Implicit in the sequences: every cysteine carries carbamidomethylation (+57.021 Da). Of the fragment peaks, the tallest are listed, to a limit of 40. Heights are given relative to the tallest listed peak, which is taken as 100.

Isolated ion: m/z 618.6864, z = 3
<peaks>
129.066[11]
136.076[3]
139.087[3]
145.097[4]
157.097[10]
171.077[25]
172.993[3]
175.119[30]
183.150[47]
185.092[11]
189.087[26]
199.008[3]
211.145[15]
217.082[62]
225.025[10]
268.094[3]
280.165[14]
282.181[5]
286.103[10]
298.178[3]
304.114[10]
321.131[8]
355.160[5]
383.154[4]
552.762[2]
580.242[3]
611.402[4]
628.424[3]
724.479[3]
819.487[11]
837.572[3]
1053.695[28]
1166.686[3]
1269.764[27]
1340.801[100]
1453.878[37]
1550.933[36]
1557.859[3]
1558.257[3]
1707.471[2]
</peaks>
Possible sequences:
1) TDSPIATDAQLIALLRR	high
Error: +0.2 ppm | Backbone bonds with an ion: 8 of 16 | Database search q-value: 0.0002 | Protein's organism: Verticillium dahliae | Precursor neutral mass: 1853.037 Da
Interpreted peaks:
mz,ion
157.097,internal SP-CO
175.119,y1
183.150,internal PI-CO
185.092,internal SP
189.087,a2
211.145,internal PI
217.082,b2
280.165,internal SPI-H2O
282.181,internal PIA
286.103,b3-H2O
298.178,internal SPI
304.114,b3
383.154,b4-H2O
611.402,y5-NH3
628.424,y5
724.479,y6-NH3
819.487,y15(2+)
837.572,y7-NH3
1053.695,y9
1269.764,y11
1340.801,y12
1453.878,y13
1550.933,y14

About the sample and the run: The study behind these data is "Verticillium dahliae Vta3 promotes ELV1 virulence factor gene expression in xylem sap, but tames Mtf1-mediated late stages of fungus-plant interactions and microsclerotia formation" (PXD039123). Sample from Verticillium dahliae JR2. Recorded for this sample: strain: JR2; material: mycelium; medium: potato dextrose medium; time: 5 days growth; extract: GFP-Trap pull-down eluate. Digestion: trypsin. Instrument: Q Exactive HF. The peak lists were processed by MaxQuant, which moves fragments of known charge to their 1+ m/z.